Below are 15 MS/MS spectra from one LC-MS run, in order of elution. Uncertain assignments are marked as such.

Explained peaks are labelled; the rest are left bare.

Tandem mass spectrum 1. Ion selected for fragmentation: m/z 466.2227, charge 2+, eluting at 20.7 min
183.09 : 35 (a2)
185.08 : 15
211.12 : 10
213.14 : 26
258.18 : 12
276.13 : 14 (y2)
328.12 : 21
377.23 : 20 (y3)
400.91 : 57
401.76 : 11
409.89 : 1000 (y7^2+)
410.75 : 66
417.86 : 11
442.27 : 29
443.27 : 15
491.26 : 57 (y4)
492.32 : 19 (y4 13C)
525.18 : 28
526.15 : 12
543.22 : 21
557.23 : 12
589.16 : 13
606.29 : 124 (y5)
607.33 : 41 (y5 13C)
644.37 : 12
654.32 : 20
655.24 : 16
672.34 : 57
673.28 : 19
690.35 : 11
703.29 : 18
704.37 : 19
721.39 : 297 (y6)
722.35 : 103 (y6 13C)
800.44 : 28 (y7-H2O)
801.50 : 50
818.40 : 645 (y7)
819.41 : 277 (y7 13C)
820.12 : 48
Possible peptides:
1. IPDDNTEK: 98%
Observed mass: 930.431 Da | Residues whose order the peaks leave open: E7-K8

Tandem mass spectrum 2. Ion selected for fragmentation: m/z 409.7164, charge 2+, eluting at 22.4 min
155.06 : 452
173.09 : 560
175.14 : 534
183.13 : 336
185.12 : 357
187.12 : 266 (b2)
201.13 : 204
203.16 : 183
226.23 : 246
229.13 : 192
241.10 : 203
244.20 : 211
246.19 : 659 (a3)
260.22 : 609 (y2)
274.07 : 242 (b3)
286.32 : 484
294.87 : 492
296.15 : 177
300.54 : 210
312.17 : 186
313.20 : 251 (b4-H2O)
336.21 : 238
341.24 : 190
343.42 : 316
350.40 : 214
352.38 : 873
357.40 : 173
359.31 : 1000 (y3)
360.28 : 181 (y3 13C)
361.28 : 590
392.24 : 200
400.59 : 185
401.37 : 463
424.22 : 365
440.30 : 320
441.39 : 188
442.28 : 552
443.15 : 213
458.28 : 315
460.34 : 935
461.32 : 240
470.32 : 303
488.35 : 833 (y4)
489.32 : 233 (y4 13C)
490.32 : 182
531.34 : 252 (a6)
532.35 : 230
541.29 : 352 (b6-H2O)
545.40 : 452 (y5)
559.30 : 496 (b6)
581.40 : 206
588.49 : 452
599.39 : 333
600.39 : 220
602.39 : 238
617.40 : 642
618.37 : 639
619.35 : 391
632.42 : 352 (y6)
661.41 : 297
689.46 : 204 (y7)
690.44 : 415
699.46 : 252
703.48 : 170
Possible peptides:
1. EGSGEVIK: 95%
Observed mass: 817.418 Da | Residues whose order the peaks leave open: I7-K8

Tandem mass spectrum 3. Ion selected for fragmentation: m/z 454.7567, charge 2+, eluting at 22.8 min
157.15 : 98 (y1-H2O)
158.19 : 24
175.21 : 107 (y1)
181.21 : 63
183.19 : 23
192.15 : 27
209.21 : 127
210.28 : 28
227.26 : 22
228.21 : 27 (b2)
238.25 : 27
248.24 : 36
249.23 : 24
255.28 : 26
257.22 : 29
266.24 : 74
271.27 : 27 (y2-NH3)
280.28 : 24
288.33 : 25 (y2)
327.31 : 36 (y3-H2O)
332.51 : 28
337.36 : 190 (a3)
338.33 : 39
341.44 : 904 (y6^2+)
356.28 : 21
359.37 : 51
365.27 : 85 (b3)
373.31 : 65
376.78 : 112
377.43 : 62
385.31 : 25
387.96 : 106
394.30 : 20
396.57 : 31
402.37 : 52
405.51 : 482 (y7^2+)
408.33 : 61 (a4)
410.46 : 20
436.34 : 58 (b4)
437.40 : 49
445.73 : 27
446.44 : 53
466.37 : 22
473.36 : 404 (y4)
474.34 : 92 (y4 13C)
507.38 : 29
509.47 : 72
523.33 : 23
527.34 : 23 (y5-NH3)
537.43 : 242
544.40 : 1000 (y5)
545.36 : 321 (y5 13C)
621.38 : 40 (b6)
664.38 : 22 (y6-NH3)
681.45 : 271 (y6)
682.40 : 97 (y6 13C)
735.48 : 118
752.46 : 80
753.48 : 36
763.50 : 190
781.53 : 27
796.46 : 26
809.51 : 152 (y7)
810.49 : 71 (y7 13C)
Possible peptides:
1. VQHAQGLR: 90%
Observed mass: 907.499 Da | Residues whose order the peaks leave open: Q5-G6

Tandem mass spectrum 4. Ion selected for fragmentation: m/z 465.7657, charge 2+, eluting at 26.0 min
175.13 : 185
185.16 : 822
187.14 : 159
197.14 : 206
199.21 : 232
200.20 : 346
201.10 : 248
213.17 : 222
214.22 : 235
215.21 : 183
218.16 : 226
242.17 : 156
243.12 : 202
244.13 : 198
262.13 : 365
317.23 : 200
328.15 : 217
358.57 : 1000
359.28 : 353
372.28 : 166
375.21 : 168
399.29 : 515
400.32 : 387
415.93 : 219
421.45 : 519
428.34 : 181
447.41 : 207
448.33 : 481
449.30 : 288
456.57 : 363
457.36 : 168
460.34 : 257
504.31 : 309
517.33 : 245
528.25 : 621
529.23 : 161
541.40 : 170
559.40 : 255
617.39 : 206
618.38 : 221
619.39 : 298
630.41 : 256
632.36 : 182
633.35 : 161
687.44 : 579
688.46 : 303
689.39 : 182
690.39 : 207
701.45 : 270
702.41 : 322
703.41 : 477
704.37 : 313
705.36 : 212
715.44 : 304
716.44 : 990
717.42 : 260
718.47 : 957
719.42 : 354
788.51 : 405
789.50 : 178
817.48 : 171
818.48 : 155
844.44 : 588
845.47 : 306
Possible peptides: no peptide assigned
Observed mass: 929.517 Da

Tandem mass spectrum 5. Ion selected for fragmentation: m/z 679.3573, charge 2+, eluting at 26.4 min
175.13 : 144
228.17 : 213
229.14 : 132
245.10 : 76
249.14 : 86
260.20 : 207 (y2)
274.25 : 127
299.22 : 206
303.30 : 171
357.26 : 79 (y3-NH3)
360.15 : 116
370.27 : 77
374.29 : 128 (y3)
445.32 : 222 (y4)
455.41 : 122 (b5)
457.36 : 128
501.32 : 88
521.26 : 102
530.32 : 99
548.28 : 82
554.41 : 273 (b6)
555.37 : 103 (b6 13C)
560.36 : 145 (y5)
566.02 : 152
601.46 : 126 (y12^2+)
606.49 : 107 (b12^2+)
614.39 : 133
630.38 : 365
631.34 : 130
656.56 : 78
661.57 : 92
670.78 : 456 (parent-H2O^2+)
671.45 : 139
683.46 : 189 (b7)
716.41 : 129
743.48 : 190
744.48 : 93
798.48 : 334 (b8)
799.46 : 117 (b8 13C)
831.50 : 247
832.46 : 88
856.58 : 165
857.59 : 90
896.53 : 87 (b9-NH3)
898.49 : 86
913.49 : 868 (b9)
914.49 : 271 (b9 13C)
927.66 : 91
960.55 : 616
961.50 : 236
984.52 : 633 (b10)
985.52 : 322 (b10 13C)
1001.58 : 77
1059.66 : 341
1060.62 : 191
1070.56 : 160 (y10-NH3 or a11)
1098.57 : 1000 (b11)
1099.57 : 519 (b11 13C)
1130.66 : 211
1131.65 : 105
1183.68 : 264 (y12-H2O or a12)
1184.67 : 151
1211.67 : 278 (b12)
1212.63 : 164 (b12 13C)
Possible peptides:
1. RGGIAVEDDANLK: 99%
Observed mass: 1356.700 Da | Residues whose order the peaks leave open: G2-A5

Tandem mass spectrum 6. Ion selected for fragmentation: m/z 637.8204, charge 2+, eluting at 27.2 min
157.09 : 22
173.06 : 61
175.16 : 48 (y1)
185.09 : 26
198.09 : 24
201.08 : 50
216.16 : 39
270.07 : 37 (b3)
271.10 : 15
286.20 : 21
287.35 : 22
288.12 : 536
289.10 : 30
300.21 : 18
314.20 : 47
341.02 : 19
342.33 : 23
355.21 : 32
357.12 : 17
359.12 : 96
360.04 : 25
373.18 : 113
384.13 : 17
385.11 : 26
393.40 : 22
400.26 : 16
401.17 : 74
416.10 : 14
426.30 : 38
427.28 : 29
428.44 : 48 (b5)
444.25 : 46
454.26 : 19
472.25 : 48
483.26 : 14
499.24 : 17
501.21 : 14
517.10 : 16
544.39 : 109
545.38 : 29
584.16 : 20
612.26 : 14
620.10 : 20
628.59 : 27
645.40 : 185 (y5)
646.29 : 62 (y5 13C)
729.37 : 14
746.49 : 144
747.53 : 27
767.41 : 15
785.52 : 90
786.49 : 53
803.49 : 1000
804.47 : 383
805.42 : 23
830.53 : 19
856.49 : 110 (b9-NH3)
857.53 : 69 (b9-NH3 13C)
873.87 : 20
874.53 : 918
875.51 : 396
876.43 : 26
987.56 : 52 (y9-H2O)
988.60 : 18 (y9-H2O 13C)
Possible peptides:
1. GVISADSQDINR: 90%
Observed mass: 1273.626 Da | Residues whose order the peaks leave open: G1-I3, S4-A5, D6-S7, Q8-N11

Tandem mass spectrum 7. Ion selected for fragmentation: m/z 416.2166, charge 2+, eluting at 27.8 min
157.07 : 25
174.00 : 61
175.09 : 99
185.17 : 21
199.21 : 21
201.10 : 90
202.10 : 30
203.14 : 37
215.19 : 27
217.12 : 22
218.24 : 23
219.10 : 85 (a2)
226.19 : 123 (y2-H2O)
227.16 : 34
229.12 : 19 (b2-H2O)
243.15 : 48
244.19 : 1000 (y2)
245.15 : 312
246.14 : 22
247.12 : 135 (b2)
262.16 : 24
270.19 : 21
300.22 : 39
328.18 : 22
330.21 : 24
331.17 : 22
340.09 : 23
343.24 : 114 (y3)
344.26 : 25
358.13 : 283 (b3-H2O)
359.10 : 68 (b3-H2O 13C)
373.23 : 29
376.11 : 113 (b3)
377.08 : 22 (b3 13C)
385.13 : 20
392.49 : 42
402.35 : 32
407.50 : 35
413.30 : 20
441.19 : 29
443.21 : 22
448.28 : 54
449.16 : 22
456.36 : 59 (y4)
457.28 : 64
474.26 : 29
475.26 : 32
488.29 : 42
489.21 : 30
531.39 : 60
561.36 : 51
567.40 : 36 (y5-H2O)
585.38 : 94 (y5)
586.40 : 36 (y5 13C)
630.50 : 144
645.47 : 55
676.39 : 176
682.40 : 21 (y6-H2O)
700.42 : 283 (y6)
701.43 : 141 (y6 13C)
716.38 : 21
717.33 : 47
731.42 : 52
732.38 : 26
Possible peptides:
1. MDELVPK: 85%
Observed mass: 830.419 Da | Residues whose order the peaks leave open: P6-K7

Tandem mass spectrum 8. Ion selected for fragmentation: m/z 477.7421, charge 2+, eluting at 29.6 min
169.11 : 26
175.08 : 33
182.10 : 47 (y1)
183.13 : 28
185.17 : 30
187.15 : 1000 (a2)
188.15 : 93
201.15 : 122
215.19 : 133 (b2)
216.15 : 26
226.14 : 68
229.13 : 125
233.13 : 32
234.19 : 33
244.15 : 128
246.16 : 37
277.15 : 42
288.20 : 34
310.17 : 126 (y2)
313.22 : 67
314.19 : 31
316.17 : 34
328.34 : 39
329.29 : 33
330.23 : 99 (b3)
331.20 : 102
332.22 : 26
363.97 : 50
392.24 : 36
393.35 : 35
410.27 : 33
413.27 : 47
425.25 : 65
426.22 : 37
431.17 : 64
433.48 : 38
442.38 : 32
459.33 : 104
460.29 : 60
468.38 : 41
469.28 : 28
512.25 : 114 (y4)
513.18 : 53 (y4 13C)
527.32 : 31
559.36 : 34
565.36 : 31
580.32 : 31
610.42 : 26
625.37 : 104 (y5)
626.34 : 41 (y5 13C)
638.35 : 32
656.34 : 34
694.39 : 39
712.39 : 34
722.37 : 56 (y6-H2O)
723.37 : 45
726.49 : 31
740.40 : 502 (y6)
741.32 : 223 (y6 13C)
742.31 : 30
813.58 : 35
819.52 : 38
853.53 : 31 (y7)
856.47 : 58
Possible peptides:
1. TIDLSDKY: 98%
Observed mass: 953.470 Da | Residues whose order the peaks leave open: S5-D6

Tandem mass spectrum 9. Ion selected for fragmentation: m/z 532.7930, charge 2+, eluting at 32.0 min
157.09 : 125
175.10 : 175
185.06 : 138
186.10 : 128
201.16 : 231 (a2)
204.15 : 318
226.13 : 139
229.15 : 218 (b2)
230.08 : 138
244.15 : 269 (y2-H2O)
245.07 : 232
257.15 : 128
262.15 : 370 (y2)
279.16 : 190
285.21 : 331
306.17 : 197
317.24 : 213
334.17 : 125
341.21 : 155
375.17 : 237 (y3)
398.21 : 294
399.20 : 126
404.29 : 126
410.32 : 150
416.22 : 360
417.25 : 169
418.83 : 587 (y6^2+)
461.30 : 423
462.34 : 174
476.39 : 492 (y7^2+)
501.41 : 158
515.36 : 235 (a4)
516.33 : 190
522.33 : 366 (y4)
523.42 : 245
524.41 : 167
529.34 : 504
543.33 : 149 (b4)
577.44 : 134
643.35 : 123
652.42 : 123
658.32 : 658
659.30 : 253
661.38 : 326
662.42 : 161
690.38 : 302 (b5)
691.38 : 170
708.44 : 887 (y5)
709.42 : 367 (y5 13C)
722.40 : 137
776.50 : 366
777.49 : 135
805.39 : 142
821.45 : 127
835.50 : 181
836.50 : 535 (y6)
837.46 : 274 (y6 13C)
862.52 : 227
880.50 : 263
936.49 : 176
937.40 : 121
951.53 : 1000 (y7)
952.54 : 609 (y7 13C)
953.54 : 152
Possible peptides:
1. IDKWFLDK: 95%
Observed mass: 1063.571 Da | Residues whose order the peaks leave open: D7-K8

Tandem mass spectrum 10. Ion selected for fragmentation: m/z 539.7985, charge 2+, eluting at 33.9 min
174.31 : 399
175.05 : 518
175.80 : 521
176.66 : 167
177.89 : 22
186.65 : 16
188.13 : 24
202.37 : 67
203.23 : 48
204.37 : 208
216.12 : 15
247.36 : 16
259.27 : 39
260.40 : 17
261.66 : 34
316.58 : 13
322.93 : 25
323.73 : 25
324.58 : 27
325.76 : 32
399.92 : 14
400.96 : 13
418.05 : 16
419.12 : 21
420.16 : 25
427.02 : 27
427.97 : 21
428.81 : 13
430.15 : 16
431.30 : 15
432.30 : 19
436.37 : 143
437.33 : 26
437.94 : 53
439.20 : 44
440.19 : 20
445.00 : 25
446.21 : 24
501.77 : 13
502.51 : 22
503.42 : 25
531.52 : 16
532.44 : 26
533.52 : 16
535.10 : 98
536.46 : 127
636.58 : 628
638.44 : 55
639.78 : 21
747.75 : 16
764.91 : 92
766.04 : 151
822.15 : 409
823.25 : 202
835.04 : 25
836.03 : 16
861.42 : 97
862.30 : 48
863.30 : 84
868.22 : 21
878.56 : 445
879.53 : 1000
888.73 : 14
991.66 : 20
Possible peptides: not identified
Observed mass: 1077.582 Da

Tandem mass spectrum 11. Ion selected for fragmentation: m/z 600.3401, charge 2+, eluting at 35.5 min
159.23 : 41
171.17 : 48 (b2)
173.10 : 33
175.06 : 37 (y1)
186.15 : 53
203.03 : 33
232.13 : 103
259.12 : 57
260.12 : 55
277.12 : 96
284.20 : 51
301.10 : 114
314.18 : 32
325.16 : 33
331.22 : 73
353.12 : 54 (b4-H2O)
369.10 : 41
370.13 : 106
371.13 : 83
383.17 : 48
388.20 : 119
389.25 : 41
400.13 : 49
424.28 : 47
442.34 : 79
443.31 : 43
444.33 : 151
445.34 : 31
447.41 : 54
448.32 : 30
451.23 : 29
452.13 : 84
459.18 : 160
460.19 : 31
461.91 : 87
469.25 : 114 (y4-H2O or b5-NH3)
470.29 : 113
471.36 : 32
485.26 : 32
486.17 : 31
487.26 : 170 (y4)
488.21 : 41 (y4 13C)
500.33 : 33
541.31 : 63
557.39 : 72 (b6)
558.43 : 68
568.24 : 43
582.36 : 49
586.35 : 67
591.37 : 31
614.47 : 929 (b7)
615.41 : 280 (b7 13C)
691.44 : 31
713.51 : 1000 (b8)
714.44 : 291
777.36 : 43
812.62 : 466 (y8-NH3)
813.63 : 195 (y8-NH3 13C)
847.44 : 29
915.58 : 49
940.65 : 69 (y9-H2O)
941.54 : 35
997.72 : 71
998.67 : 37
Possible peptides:
1. AVAEDAGVALKR: 60%
Observed mass: 1198.666 Da

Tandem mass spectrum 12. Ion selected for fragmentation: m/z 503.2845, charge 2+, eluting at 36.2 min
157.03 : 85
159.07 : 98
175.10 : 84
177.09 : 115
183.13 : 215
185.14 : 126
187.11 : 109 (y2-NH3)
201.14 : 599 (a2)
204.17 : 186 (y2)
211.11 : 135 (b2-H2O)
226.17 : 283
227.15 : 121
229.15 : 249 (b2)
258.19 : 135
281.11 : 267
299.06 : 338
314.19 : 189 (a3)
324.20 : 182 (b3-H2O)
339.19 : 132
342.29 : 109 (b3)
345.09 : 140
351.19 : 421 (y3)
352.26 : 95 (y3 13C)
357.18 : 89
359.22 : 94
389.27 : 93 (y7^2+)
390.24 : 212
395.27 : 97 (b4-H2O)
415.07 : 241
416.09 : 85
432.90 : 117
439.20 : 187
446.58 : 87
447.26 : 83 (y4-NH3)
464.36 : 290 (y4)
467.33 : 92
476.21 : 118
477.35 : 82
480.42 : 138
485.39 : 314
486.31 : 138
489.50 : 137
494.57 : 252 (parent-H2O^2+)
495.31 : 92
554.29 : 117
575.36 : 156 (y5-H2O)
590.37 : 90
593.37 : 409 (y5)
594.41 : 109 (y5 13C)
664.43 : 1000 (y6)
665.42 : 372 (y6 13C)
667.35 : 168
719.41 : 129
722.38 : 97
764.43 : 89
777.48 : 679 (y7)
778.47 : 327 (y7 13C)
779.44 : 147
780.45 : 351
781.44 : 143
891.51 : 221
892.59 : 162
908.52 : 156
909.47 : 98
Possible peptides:
1. EVIAEIFGK: 99%
Observed mass: 1004.554 Da | Residues whose order the peaks leave open: E1-V2, G8-K9

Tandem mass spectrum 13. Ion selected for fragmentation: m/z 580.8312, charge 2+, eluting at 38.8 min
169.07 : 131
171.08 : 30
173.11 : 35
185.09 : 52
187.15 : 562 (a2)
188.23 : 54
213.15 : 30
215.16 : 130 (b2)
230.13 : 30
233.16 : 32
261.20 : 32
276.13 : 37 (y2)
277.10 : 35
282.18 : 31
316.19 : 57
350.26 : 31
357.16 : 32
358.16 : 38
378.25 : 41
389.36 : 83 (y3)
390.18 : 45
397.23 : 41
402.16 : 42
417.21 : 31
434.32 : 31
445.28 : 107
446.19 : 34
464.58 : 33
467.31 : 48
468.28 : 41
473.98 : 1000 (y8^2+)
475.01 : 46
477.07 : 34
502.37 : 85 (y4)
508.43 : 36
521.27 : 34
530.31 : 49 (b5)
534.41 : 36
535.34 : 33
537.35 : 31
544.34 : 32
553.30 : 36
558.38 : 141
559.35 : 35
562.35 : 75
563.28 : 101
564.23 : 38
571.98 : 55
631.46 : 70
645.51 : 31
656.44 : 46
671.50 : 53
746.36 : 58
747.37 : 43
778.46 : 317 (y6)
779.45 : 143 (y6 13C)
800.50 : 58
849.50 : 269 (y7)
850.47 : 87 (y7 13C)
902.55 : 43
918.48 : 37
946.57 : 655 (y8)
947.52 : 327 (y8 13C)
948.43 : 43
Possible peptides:
1. TLPAFEILEK: 95%
Observed mass: 1159.648 Da | Residues whose order the peaks leave open: T1-L2, E9-K10

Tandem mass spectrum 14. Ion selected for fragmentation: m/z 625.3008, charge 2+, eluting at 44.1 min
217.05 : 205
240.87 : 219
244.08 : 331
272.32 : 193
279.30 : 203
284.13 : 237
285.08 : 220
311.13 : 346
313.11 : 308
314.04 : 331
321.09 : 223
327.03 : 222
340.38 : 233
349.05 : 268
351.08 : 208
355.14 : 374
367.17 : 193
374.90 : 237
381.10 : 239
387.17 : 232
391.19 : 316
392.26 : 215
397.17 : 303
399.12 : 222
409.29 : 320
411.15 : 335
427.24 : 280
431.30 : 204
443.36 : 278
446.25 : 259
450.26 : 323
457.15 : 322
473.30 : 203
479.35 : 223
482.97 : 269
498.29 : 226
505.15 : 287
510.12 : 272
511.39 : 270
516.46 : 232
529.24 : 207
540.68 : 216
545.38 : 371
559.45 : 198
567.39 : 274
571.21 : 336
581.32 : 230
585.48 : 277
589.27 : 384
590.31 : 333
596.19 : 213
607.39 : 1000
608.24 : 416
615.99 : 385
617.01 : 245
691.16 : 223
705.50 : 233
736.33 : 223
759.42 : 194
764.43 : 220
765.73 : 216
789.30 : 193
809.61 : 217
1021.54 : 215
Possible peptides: none found
Observed mass: 1248.587 Da

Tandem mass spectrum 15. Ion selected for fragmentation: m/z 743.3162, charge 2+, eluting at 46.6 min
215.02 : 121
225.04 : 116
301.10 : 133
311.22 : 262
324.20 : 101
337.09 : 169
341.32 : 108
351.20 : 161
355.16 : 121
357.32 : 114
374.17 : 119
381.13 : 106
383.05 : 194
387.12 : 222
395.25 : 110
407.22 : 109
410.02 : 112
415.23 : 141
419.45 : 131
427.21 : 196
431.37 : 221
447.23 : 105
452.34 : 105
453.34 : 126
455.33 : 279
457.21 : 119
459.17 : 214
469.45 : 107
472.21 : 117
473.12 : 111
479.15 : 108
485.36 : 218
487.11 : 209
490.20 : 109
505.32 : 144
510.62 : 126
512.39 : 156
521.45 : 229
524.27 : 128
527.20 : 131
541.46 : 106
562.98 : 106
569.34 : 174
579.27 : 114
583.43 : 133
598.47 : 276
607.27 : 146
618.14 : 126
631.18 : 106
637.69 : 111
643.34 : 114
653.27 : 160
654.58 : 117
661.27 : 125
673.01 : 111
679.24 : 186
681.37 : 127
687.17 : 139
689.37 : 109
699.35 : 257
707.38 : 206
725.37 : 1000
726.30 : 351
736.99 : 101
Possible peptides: no peptide assigned
Observed mass: 1484.618 Da

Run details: Pooled cell aggregates bead-beaten, 30 kDa filter washed, FASP with DTT/iodoacetamide and trypsin; nanoLC C18 30 min gradient, Orbitrap Fusion Lumos positive ESI data-dependent acquisition, label-free. The sample: organism: enrichment culture (Acetobacterium wieringae and Comamonas sp.); material: cells; medium: H2/bicarbonate minimal medium; treatment: no isoprene; time: 10 days. Cleavage enzyme: trypsin. Instrument: Orbitrap Fusion Lumos (fragmentation by HCD). Fragment tolerance: 0.5 m/z.